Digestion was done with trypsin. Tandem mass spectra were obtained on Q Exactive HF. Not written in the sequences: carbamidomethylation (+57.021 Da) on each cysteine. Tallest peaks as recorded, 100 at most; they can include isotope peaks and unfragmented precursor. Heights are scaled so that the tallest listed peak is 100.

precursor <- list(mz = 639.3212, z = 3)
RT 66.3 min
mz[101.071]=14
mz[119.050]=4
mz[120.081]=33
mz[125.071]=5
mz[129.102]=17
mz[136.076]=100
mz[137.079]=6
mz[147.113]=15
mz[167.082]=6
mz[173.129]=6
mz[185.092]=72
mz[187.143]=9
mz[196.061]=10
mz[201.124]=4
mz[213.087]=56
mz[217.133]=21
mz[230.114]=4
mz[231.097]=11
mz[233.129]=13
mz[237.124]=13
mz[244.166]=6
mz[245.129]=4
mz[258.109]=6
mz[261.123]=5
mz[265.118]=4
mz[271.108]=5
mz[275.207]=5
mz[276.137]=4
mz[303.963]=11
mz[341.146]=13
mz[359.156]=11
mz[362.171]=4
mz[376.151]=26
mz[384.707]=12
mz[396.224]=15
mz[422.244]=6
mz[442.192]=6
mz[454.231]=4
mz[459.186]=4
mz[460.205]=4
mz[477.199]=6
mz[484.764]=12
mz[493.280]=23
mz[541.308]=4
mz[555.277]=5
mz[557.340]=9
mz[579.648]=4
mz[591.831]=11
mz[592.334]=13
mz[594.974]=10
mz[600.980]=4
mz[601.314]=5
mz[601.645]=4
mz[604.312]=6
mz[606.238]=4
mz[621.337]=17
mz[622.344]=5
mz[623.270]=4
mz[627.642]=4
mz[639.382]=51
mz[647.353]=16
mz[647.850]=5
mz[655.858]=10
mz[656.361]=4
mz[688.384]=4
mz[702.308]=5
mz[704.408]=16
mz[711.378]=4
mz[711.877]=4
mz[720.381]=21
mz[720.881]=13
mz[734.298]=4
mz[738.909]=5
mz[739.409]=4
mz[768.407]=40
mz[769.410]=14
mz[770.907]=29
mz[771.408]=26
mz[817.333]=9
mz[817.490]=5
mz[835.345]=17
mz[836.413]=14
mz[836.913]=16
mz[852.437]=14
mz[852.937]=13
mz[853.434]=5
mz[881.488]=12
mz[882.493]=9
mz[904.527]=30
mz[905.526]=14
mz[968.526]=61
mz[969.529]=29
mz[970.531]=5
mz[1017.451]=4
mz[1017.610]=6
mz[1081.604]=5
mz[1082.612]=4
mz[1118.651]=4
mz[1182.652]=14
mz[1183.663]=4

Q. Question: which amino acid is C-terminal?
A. Lysine, i.e. K.

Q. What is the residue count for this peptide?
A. It has 16 residues.

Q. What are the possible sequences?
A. DPYTEQTISLFQAM(ox)KK - firm

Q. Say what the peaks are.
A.
imm Q: 101.071
imm F: 120.081
y1-H2O+: 129.102
imm Y: 136.076
imm Y isotope: 137.079
y1+: 147.113
internal IS-CO: 173.129
a2+: 185.092
internal IS: 201.124
b2+: 213.087
internal QT: 230.114
internal TE: 231.097
internal PY-CO: 233.129
internal YT-CO: 237.124
internal EQ: 258.109
internal PY: 261.123
internal YT: 265.118
y2+: 275.207
internal M(ox)K: 276.137
internal TEQ-H2O: 341.146
internal TEQ: 359.156
internal PYT: 362.171
b3+: 376.151
y6++: 384.707
y3+: 422.244
b4-H2O+: 459.186
internal TEQT: 460.205
b4+: 477.199
y8++: 484.764
y4+: 493.280
y9++: 541.308
y5-CH4SO+: 557.340
y10++: 591.831
y10++ isotope: 592.334
y15+++: 600.980
y15+++ isotope: 601.314
y15+++ 2nd isotope: 601.645
y5-NH3+: 604.312
b5+: 606.238
y5+: 621.337
y5+ isotope: 622.344
y11-NH3++: 647.353
y11-NH3++ isotope: 647.850
y11++: 655.858
y11++ isotope: 656.361
y12-CH4SO++: 688.384
y6-CH4SO+: 704.408
y12-H2O++: 711.378
y12-H2O++ isotope: 711.877
y12++: 720.381
y12++ isotope: 720.881
b6+: 734.298
y13-CH4SO++: 738.909
y13-CH4SO++ isotope: 739.409
y6+: 768.407
y6+ isotope: 769.410
y13++: 770.907
y13++ isotope: 771.408
b7-H2O+: 817.333
y7-CH4SO+: 817.490
b7+: 835.345
y14++: 852.437
y14++ isotope: 852.937
y14++ 2nd isotope: 853.434
y7+: 881.488
y7+ isotope: 882.493
y8-CH4SO+: 904.527
y8-CH4SO+ isotope: 905.526
y8+: 968.526
y8+ isotope: 969.529
y8+ 2nd isotope: 970.531
b9-H2O+: 1017.451
y9-CH4SO+: 1017.610
y9+: 1081.604
y9+ isotope: 1082.612
y10-CH4SO+: 1118.651
y10+: 1182.652
y10+ isotope: 1183.663